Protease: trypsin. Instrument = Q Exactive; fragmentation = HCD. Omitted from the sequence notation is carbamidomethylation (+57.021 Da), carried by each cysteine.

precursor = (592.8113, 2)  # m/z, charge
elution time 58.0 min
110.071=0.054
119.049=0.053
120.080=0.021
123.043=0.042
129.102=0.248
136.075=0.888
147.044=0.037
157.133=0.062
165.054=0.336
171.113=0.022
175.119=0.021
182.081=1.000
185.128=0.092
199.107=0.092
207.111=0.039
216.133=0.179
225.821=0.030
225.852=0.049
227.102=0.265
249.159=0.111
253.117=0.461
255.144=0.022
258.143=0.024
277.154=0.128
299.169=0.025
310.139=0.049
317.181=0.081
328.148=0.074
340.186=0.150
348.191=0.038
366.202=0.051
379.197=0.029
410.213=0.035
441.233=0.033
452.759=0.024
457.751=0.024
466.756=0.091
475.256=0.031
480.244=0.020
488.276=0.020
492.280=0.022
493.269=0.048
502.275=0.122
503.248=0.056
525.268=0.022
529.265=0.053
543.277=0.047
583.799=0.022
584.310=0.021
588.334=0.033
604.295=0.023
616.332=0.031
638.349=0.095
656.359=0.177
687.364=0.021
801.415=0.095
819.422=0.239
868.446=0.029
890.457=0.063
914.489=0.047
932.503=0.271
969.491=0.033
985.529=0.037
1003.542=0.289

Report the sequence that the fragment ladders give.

Neutral precursor mass: 1183.608 Da, from m/z 592.8113 at charge 2+.

Take water plus a proton (19.018) as the start and read the y series from the C-terminus:
y1 182.081: +163.063 = Y
y2 253.117: +71.036 = A
y3 366.202: +113.085 = L/I
y4 529.265: +163.063 = Y
y 868.446: +339.181 = residues not identified by this step
y 969.491: +101.045 = T
Taking the last y ion from MH+ leaves 215.12 = possibly K + S (order not shown)

Reading from the N-terminal end, the b series starts at a proton (1.007):
b2 216.133: +215.126 = possibly K + S (order not shown)
b3 317.181: +101.048 = T
b5 543.277: +226.096 = possibly E + P (order not shown)
b6 656.359: +113.082 = L/I
b7 819.422: +163.063 = Y
b8 932.503: +113.081 = L/I
b9 1003.542: +71.039 = A
From the last b ion up to MH+ less water: 163.06 = Y

Combined: {215.126}T{226.096}LYLAY. These steps give only the mass of each gap. Leu and Ile weigh the same, so both are written L.

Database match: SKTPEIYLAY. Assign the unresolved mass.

SK weighs 215.127, for the gap of 215.126.
PE weighs 226.095, for the gap of 226.096.
Calculated mass 1183.612 Da; observed 1183.608 Da.

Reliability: very high
Peaks accounted for: 182.081 -> y1; 136.075 -> immonium Y; 253.117 -> y2; 1003.542 -> b9; 932.503 -> b8; 227.102 -> int. PE; 819.422 -> b7; 216.133 -> b2; 656.359 -> b6; 340.186 -> int. PEI; 277.154 -> int. IY; 502.275 -> b9(2+); 249.159 -> int. IY-CO; 638.349 -> b6-H2O; 801.415 -> b7-H2O; 199.107 -> b2-NH3; 185.128 -> int. LA; 466.756 -> b8(2+); 317.181 -> b3; 328.148 -> int. TPE; 157.133 -> int. LA-CO; 503.248 -> int. PEIY; 529.265 -> y4; 366.202 -> y3; 310.139 -> int. TPE-H2O; 493.269 -> b9-H2O(2+); 914.489 -> b8-H2O; 543.277 -> b5; 348.191 -> y3-H2O; 985.529 -> b9-H2O; 410.213 -> b7(2+); 969.491 -> y8; 441.233 -> int. TPEI; 616.332 -> int. PEIYL; 868.446 -> y7; 299.169 -> b3-H2O; 457.751 -> b8-H2O(2+); 525.268 -> b5-H2O; 687.364 -> int. PEIYLA